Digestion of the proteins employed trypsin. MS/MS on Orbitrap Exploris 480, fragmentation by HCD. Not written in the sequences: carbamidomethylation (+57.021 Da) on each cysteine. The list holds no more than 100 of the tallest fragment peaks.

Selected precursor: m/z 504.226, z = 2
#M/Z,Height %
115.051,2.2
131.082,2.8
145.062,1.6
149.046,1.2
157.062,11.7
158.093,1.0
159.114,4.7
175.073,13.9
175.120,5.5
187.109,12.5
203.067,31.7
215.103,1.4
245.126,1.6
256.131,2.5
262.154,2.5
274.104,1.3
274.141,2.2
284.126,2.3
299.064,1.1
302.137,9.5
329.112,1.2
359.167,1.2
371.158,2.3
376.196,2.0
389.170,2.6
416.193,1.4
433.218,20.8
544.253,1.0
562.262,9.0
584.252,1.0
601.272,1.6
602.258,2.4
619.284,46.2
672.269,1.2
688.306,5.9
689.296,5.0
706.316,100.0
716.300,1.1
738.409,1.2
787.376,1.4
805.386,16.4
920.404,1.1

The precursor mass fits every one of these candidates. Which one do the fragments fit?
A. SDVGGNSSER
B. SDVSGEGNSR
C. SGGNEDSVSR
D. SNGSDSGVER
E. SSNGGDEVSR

B, sequence SDVSGEGNSR. The b and y ion matches total 6 for A, 12 for B, 4 for C, 3 for D and 4 for E.

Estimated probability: 99%
Ions assigned:
706.316,y7
619.284,y6
203.067,b2
433.218,y4
805.386,y8
175.073,a2
187.109,internal-VS
302.137,b3
562.262,y5
688.306,y7-H2O
175.120,y1
689.296,y7-NH3
159.114,internal-VS-CO
389.170,b4
262.154,y2
602.258,y6-NH3
284.126,b3-H2O
371.158,b4-H2O
274.141,a3
376.196,y3
145.062,internal-SG
245.126,y2-NH3
601.272,y6-H2O
787.376,y8-H2O
416.193,y4-NH3
215.103,internal-DV
274.104,internal-SGE
359.167,y3-NH3
920.404,y9
158.093,y1-NH3
544.253,y5-H2O